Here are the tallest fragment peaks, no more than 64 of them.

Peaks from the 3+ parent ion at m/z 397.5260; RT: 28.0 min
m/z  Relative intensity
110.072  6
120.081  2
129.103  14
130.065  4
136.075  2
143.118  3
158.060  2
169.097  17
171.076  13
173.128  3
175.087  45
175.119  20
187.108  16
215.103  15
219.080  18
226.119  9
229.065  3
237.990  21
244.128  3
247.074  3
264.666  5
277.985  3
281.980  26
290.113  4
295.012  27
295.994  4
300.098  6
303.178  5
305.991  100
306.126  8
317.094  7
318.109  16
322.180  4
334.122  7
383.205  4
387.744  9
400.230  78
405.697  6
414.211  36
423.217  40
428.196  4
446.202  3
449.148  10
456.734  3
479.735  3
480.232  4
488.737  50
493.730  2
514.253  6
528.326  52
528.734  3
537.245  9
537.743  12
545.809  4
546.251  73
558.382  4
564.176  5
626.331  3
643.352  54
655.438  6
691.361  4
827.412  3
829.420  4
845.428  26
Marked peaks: 175.119 y1 +R; 303.178 y2 +Q; 400.230 y3 +P; 528.326 y4 +K; 264.666 y4^2+; 643.352 y5 +D; 322.180 y5^2+; 845.428 y6 +W[+15.9949]; 423.217 y6^2+; 488.737 y7^2+ +M; 546.251 y8^2+ +D; 215.103 b2 +VD; 383.205 y3-17; 626.331 y5-17; 827.412 y6-18; 414.211 y6-18^2+; 479.735 y7-18^2+; 537.245 y8-18^2+; 537.743 y8-17^2+; 187.108 a2; 219.080 DM-28 internal; 226.119 PQ internal; 244.128 DK internal; 247.074 DM internal; 290.113 W[+15.9949]D-28 internal; 306.126 MW[+15.9949]-28 internal; 318.109 W[+15.9949]D internal; 334.122 MW[+15.9949] internal; 446.202 W[+15.9949]DK internal; 449.148 DMW[+15.9949] internal; 564.176 DMW[+15.9949]D internal
First choice: VDMW[+15.9949]DKPQR, moderate or VDM[+15.9949]WDKPQR, very low
Protein match: Melanoma-associated antigen E2 (MAGEE2, Q8TD90)
Residues: 206-214
Species: Homo sapiens

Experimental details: Organism(s): Homo sapiens. Digestion was done with trypsin. Fragmented using HCD.